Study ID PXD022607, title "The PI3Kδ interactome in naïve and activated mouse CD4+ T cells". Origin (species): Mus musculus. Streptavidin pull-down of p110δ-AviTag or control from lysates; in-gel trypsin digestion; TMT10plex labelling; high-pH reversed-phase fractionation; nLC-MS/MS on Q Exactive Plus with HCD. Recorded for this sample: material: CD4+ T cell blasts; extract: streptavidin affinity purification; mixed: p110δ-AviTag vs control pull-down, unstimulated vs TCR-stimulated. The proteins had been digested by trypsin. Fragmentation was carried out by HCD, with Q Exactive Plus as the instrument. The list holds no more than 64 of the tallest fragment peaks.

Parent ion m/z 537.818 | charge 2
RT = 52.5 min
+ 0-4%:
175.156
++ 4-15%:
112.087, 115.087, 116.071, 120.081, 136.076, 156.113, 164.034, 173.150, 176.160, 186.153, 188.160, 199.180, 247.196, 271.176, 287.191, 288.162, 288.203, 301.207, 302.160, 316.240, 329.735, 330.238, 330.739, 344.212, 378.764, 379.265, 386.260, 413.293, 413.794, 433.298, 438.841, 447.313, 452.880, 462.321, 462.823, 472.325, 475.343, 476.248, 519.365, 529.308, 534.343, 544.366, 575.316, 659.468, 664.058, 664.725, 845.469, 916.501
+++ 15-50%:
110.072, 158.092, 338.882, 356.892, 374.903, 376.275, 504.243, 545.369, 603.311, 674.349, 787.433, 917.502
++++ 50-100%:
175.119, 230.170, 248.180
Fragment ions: 175.12 y1 | 288.20 y2 | 472.33 y4 | 344.21 b1 | 504.24 b2 | 603.31 b3 | 674.35 b4 | 787.43 b5 | 158.09 y1-NH3 | 271.18 y2-NH3 | 476.25 a2 | 575.32 a3 | 529.31 prec-NH3^2 | 112.09 Imm-R-NH3 | 230.17 whole tag
Sequences that fit:
1) [+229.1629]-NC[+57.0215]VALLR - 0.99
Modified residues: a TMT 6/10/11-plex tag on the N-terminus and carbamidomethylation on C2
Calculated mass: 1073.6218 Da
Source protein: Zinc finger protein 654 (Znf654, Q9DAU9)
Observed mass: 1073.621 Da